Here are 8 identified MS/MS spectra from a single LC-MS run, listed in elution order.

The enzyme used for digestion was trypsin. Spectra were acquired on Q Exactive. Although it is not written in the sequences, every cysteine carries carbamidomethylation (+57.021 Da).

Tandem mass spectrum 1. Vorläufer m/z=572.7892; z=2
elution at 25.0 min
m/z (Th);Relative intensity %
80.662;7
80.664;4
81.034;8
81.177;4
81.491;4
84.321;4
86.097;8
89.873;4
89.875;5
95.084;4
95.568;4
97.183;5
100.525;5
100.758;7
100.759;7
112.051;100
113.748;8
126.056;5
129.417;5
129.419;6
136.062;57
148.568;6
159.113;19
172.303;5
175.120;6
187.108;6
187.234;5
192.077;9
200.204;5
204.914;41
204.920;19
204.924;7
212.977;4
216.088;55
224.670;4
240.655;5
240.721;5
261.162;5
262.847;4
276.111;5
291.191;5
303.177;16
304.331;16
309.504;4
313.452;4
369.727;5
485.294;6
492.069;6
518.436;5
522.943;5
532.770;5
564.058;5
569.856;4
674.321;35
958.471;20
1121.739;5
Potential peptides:
* VSGGGINQEAGR (0.90)
Backbone bonds with an ion: 4 of 11
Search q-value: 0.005
Annotation:
674.321,y6
958.471,y10
159.113,a2
303.177,y3
86.097,Imm-L/I
175.120,y1
187.108,b2

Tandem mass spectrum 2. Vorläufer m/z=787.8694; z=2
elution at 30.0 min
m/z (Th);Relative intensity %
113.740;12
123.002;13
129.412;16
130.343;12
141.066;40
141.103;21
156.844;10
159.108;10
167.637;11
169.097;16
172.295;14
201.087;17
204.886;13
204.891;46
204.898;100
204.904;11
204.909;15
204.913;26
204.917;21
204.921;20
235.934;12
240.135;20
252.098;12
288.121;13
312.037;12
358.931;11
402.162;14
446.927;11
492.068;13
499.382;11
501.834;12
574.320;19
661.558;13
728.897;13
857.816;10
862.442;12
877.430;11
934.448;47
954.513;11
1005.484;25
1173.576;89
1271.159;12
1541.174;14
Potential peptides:
* GGAESPAAGSTDVQAEK (0.90)
Backbone bonds with an ion: 5 of 16
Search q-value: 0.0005
Annotation:
1173.576,y12
934.448,y9
1005.484,y10
240.135,int(PAA)
574.320,y5
402.162,b5
288.121,int(AES)
877.430,y8

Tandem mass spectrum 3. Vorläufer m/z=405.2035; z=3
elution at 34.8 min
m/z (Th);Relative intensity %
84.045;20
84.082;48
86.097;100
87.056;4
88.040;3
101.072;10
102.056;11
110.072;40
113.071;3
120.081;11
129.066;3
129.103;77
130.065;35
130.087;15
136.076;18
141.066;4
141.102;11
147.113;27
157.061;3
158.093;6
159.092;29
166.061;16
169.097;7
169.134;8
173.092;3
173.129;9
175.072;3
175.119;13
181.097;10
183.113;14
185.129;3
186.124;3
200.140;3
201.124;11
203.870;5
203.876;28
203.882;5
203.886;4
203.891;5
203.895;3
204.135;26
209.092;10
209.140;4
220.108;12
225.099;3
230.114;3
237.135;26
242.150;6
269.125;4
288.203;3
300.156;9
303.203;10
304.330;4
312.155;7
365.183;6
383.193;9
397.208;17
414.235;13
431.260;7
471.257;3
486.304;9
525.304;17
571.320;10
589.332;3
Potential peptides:
* VHSDWGTQVGK (0.99)
Backbone bonds with an ion: 6 of 10
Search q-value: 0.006
Annotation:
129.103,y1-H2O
84.082,Imm-K-NH3
110.072,Imm-H
159.092,Imm-W
147.113,y1
204.135,y2
237.135,b2
84.045,Imm-Q-NH3
130.087,y1-NH3
414.235,y4-NH3
101.072,Imm-Q
571.320,y6-H2O
303.203,y3
431.260,y4
209.140,a2
589.332,y6
186.124,y2-H2O
88.040,Imm-D

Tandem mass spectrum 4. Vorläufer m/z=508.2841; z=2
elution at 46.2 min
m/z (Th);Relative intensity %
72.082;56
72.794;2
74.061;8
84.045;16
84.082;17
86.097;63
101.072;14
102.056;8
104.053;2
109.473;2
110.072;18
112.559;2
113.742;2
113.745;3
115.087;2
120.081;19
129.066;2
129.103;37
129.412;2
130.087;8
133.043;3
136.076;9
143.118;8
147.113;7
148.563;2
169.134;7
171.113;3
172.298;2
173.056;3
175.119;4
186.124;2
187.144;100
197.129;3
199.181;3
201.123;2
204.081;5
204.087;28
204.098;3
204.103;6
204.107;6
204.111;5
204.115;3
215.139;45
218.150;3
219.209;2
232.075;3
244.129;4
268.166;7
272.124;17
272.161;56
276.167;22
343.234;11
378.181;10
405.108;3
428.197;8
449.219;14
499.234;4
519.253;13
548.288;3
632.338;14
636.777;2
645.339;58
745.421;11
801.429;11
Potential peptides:
* TLGVPVACAK (0.99)
Backbone bonds with an ion: 8 of 9
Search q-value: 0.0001
Annotation:
187.144,a2
86.097,Imm-L/I
645.339,y6
72.082,Imm-V
272.161,b3
215.139,b2
129.103,y1-H2O
84.082,Imm-K-NH3
449.219,y4
801.429,y8
378.181,y3
428.197,int(PVAC)
74.061,a1
130.087,y1-NH3
143.118,int(LG-CO)
268.166,int(PVA)
147.113,y1
204.081,int(AC-CO)
499.234,int(PVACA)
232.075,int(AC)
133.043,Imm-C(cam)
171.113,int(LG)
548.288,y5
197.129,b2-H2O
218.150,y2
201.123,y2-NH3

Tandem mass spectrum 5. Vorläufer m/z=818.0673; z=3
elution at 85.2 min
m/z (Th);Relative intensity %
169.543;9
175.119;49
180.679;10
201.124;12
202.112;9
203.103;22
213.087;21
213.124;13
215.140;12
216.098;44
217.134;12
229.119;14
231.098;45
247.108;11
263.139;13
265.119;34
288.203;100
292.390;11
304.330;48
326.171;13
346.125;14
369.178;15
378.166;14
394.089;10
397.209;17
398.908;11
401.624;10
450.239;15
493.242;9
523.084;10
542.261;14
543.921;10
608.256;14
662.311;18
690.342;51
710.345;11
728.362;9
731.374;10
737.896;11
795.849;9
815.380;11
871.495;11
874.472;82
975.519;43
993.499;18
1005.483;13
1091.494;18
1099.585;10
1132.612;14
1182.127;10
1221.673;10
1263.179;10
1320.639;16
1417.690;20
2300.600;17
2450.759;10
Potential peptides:
* TEDYVIVNTPPFAESVTEGDIR (0.90)
Backbone bonds with an ion: 9 of 21
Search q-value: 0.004
Annotation:
288.203,y2
690.342,y6
175.119,y1
231.098,b2
203.103,a2
213.087,b2-H2O
1417.690,y13
1320.639,y12
542.261,int(PPFAE)
608.256,b5
346.125,b3
378.166,int(DYV)
1005.483,y9

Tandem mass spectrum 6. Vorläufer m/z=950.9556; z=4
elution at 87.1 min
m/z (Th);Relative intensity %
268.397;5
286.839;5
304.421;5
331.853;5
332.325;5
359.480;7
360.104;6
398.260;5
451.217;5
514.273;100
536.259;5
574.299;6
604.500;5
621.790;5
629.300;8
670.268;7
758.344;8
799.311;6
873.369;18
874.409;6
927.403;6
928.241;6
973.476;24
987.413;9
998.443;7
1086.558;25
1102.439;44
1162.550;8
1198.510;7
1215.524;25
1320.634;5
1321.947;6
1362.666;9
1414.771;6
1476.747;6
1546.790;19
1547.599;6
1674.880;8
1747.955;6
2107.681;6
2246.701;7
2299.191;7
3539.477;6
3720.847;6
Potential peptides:
* IRDMETGAVLFEIAKPDNIDDEIIDNDEDPNAGR (0.90)
Backbone bonds with an ion: 13 of 33
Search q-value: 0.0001
Annotation:
514.273,y5
1102.439,y10
1086.558,b10
1215.524,y11
973.476,b9
1546.790,b14
873.369,y8
1362.666,b12
987.413,y9
1674.880,b15
758.344,y7
629.300,y6
670.268,int(PDNIDD)
874.409,b8
360.104,int(DDE)

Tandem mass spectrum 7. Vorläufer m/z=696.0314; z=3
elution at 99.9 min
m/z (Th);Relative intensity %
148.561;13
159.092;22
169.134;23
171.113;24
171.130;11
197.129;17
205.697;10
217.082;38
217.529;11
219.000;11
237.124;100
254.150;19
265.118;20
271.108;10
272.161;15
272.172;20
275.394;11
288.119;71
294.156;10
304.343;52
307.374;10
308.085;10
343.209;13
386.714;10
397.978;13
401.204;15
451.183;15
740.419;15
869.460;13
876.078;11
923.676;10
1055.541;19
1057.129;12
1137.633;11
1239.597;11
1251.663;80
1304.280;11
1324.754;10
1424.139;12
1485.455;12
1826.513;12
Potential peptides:
* GITYTDAIPVWEHIFAPR (0.90)
Backbone bonds with an ion: 8 of 17
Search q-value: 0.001
Annotation:
1251.663,y10
288.119,int(TDA)
171.113,b2
159.092,Imm-W
272.172,y2
254.150,b3-H2O
1055.541,y8
401.204,int(TDAI)
272.161,b3
740.419,y6
451.183,int(YTDA)
343.209,y3
869.460,y7

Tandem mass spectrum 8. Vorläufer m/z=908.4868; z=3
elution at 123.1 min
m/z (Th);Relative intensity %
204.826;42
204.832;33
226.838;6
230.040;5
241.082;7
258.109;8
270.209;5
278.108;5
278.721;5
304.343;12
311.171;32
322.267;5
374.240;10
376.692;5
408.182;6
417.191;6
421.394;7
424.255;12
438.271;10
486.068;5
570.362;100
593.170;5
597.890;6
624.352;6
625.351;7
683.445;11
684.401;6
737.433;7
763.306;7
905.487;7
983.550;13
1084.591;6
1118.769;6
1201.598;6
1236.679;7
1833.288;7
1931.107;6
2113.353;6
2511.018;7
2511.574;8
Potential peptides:
* GPVLAWLNAIEAFQETGNELPVNLK (0.90)
Backbone bonds with an ion: 8 of 24
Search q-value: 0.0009
Annotation:
570.362,y5
311.171,int(PVN)
983.550,y9
424.255,int(LPVN)
683.445,y6
374.240,y3
438.271,b5
905.487,b9-NH3
737.433,b7
1084.591,y10
624.352,b6